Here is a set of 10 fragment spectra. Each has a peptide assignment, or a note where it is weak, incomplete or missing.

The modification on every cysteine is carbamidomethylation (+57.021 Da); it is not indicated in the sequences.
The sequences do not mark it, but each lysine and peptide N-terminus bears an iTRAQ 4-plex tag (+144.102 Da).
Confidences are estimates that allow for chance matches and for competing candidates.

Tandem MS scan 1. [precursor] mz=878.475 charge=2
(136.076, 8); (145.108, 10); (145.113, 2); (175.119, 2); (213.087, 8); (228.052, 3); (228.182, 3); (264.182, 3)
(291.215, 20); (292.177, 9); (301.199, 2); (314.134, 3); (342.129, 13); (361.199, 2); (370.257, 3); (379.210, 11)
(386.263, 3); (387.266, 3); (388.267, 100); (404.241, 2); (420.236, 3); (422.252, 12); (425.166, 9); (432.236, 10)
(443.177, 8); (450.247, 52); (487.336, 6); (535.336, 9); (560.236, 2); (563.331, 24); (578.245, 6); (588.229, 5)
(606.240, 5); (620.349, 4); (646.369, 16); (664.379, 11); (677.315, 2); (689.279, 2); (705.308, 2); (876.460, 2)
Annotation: 291.215 -> y(1) | 388.267 -> y(2) | 487.336 -> y(3) | 292.177 -> b(1) | 379.210 -> b(2) | 450.247 -> b(3) | 563.331 -> b(4) | 664.379 -> b(5) | 876.460 -> b(7) | 370.257 -> y(2)-18 | 361.199 -> b(2)-18 | 432.236 -> b(3)-18 | 646.369 -> b(5)-18 | 264.182 -> a(1) | 422.252 -> a(3) | 535.336 -> a(4) | 213.087 -> internal PD | 314.134 -> internal TPD | 342.129 -> internal PDE | 443.177 -> internal TPDE | 606.240 -> internal PDETY | 705.308 -> internal PDETYV | 136.076 -> imm(Y) | 145.108 -> whole tag
Match: FSALTPDETYVPK
Certainty: 0.99
Calculated mass: 1754.9334 Da
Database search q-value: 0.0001
Precursor neutral mass: 1754.935 Da

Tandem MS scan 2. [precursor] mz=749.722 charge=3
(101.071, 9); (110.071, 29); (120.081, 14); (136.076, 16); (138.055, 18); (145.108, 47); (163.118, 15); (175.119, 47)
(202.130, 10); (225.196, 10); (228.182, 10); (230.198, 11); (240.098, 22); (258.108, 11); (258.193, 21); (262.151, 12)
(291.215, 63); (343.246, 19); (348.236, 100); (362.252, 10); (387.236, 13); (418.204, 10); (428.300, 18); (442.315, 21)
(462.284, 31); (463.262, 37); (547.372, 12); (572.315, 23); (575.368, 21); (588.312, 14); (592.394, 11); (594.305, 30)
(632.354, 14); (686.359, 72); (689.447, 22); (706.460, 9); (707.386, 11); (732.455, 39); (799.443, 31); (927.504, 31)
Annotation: 291.215 -> y(1) | 348.236 -> y(2) | 463.262 -> y(3) | 594.305 -> y(4) | 707.386 -> y(5) | 258.193 -> b(1) | 387.236 -> b(2) | 572.315 -> b(4) | 686.359 -> b(5) | 799.443 -> b(6) | 927.504 -> b(7) | 230.198 -> a(1) | 240.098 -> internal EQ-18 | 258.108 -> internal EQ | 101.071 -> imm(Q) | 145.108 -> whole tag
Match: IEGQNLQVEQQEIMN(+0.98)GK
Certainty: 0.99
Calculated mass: 2246.1456 Da
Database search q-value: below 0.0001
Precursor neutral mass: 2246.144 Da

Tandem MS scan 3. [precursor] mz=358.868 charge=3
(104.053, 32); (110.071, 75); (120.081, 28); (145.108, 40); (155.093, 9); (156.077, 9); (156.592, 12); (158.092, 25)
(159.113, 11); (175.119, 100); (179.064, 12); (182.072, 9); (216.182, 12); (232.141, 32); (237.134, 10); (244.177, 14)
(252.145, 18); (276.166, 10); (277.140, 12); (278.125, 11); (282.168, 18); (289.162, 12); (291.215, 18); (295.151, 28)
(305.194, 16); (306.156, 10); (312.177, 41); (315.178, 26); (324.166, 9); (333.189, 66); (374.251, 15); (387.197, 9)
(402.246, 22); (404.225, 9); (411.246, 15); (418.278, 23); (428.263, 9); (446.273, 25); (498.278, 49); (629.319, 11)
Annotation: 175.119 -> y(1) | 312.177 -> y(2) | 156.592 -> y(2)^2+ | 411.246 -> y(3) | 498.278 -> y(4) | 629.319 -> y(5) | 232.141 -> b(1) | 333.189 -> b(2) | 446.273 -> b(3) | 158.092 -> y(1)-17 | 295.151 -> y(2)-17 | 306.156 -> y(5)-18^2+ | 315.178 -> b(2)-18 | 428.263 -> b(3)-18 | 305.194 -> a(2) | 418.278 -> a(3) | 237.134 -> internal VH | 324.166 -> internal SVH | 104.053 -> imm(M) | 110.071 -> imm(H) | 145.108 -> whole tag
Match: STIMSVHR
Certainty: 0.99
Calculated mass: 1073.5773 Da
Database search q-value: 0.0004
Precursor neutral mass: 1073.582 Da

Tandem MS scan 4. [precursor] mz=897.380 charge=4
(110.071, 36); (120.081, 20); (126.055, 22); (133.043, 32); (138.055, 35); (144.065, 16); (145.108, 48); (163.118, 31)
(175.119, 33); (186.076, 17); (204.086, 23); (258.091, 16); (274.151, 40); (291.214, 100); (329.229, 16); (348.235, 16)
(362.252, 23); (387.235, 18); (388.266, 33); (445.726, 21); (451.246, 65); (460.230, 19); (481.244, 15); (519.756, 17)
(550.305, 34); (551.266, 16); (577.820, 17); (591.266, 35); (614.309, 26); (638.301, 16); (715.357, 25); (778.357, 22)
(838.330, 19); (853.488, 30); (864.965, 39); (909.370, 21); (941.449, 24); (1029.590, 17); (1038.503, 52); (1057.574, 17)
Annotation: 291.214 -> y(1) | 451.246 -> y(2) | 614.309 -> y(3) | 715.357 -> y(4) | 941.449 -> y(6) | 1038.503 -> y(7) | 519.756 -> y(7)^2+ | 591.266 -> b(4) | 838.330 -> b(6) | 909.370 -> b(7) | 120.081 -> imm(F) | 133.043 -> imm(C(cam)) | 145.108 -> whole tag
Match: GCTQSCACVEGNIQCQNFQCPPETYCK via the M+2 peak
Certainty: 0.55
Next best: GCTQSCACVEGN(+0.98)IQCQNFQCPPETYCK via the M+1 peak (0.10); GCTQSCACVEGNIQCQN(+0.98)FQCPPETYCK via the M+1 peak (0.10)
Precursor neutral mass: 3585.491 Da (M+2 peak)

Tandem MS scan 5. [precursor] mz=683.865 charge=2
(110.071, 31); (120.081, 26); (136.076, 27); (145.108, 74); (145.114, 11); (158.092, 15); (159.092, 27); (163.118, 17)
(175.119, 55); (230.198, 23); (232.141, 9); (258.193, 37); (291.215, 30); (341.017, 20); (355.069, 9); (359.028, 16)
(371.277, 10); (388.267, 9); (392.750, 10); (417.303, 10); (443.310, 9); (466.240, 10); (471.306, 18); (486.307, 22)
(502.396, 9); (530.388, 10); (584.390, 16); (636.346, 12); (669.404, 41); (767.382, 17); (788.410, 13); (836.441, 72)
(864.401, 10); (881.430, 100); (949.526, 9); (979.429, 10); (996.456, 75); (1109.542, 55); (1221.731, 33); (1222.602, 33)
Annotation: 175.119 -> y(1) | 232.141 -> y(2) | 466.240 -> y(4) | 636.346 -> y(6) | 767.382 -> y(7) | 881.430 -> y(8) | 996.456 -> y(9) | 1109.542 -> y(10) | 258.193 -> b(1) | 371.277 -> b(2) | 486.307 -> b(3) | 788.410 -> b(6) | 158.092 -> y(1)-17 | 864.401 -> y(8)-17 | 979.429 -> y(9)-17 | 230.198 -> a(1) | 136.076 -> imm(Y) | 145.108 -> whole tag
Match: ILN(+0.98)NMGLYAGR
Certainty: 0.99
Calculated mass: 1365.7197 Da
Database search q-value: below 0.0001
Precursor neutral mass: 1365.715 Da

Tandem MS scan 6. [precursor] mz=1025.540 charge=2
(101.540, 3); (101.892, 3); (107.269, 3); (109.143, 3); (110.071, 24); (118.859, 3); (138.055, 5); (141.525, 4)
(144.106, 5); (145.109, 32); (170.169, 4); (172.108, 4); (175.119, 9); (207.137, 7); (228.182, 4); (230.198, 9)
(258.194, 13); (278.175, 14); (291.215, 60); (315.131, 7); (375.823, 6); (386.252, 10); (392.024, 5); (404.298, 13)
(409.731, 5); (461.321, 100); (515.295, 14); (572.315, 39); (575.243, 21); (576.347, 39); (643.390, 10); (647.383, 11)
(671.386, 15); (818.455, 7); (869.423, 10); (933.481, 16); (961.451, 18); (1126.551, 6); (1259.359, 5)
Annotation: 291.215 -> y(1) | 404.298 -> y(2) | 461.321 -> y(3) | 576.347 -> y(4) | 647.383 -> y(5) | 258.194 -> b(1) | 386.252 -> b(2) | 515.295 -> b(3) | 572.315 -> b(4) | 671.386 -> b(5) | 818.455 -> b(6) | 933.481 -> b(7) | 230.198 -> a(1) | 643.390 -> a(5) | 315.131 -> internal QEG | 145.109 -> whole tag
Match: IQEGVFDINNEAN(+0.98)GIK
Certainty: 0.90
Calculated mass: 2049.0622 Da
Precursor neutral mass: 2049.065 Da

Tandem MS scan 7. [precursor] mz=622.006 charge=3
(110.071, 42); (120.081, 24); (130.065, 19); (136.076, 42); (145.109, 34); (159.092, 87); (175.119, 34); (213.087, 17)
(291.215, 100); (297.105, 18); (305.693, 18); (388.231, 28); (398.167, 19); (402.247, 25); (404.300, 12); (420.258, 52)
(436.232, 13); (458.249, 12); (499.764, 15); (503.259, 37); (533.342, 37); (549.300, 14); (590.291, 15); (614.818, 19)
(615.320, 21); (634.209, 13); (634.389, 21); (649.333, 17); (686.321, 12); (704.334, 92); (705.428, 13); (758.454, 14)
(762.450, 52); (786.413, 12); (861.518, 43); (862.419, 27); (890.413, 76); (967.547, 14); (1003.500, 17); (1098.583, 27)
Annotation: 291.215 -> y(1) | 420.258 -> y(2) | 533.342 -> y(3) | 634.389 -> y(4) | 705.428 -> y(5) | 762.450 -> y(6) | 861.518 -> y(7) | 388.231 -> b(3) | 503.259 -> b(4) | 590.291 -> b(5) | 704.334 -> b(6) | 890.413 -> b(7) | 1003.500 -> b(8) | 402.247 -> y(2)-18 | 686.321 -> b(6)-18 | 862.419 -> a(7) | 159.092 -> imm(W) | 145.109 -> whole tag
Match: GSVN(+0.98)SNWIVGATLEK
Certainty: 0.99
Calculated mass: 1862.9982 Da
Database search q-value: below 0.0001
Precursor neutral mass: 1862.996 Da

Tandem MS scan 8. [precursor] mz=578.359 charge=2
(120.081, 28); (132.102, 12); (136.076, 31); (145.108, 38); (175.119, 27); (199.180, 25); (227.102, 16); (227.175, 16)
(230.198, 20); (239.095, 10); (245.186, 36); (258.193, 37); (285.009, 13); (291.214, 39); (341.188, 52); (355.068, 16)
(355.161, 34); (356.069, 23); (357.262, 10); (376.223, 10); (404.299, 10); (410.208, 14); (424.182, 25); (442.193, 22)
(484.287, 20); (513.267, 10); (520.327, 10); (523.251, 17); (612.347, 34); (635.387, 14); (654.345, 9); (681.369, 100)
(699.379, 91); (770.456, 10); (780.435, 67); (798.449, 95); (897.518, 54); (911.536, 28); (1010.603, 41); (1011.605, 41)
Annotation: 175.119 -> y(1) | 635.387 -> y(5) | 798.449 -> y(6) | 897.518 -> y(7) | 258.193 -> b(1) | 357.262 -> b(2) | 520.327 -> b(3) | 780.435 -> y(6)-18 | 230.198 -> a(1) | 410.208 -> internal VYF | 120.081 -> imm(F) | 136.076 -> imm(Y) | 145.108 -> whole tag
Match: IVYFILSR via the M+1 peak
Certainty: 0.95
Calculated mass: 1153.6981 Da
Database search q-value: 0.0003
Precursor neutral mass: 1154.703 Da (M+1 peak)

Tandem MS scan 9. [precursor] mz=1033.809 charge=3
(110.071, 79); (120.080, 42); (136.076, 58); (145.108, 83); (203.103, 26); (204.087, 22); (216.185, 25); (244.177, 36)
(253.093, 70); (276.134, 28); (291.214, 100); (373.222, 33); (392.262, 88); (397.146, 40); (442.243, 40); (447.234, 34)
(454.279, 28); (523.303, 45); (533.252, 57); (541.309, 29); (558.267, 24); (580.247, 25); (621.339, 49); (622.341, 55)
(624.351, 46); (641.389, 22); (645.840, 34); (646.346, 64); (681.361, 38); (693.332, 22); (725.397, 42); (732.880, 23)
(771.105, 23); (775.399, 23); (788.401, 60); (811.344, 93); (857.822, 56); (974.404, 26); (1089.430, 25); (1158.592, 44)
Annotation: 291.214 -> y(1) | 392.262 -> y(2) | 523.303 -> y(3) | 624.351 -> y(4) | 725.397 -> y(5) | 1158.592 -> y(9) | 244.177 -> b(1) | 373.222 -> b(2) | 533.252 -> b(3) | 811.344 -> b(5) | 974.404 -> b(6) | 1089.430 -> b(7) | 857.822 -> b(13)^2+ | 216.185 -> a(1) | 203.103 -> internal TT | 253.093 -> internal HD | 276.134 -> internal FQ | 397.146 -> internal DGSH | 110.071 -> imm(H) | 120.080 -> imm(F) | 136.076 -> imm(Y) | 145.108 -> whole tag
Match: VECYDYDNDGSHDLIGTFQTTMTK via the M+1 peak
Certainty: 0.99
Calculated mass: 3097.3889 Da
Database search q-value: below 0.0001
Precursor neutral mass: 3098.405 Da (M+1 peak)

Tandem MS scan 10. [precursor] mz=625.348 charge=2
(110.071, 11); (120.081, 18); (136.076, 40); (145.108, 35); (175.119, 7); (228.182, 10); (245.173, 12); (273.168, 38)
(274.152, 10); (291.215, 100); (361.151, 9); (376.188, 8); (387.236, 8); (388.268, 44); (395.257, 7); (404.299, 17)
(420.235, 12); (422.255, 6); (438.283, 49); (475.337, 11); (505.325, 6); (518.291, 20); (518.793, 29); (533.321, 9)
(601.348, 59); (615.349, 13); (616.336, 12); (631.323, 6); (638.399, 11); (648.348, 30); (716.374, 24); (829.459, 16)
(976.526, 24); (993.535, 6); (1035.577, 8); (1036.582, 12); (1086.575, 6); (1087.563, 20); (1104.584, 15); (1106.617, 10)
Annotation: 291.215 -> y(1) | 438.283 -> y(2) | 601.348 -> y(3) | 716.374 -> y(4) | 829.459 -> y(5) | 976.526 -> y(6) | 273.168 -> b(1) | 420.235 -> b(2) | 533.321 -> b(3) | 648.348 -> b(4) | 631.323 -> b(4)-17 | 245.173 -> a(1) | 505.325 -> a(3) | 616.336 -> p-17^2+ | 376.188 -> internal FLD | 120.081 -> imm(F) | 136.076 -> imm(Y) | 145.108 -> whole tag
Match: QFLDYFK via the M+1 peak
Certainty: 0.99
Calculated mass: 1247.6794 Da
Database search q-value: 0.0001
Precursor neutral mass: 1248.681 Da (M+1 peak)

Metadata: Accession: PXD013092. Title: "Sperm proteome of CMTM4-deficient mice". Biological source: Mus musculus. Recorded for this sample: material: sperm; itraq mix: Cmtm4 knockout and wild type. Protease: trypsin. MS instrument: Q Exactive.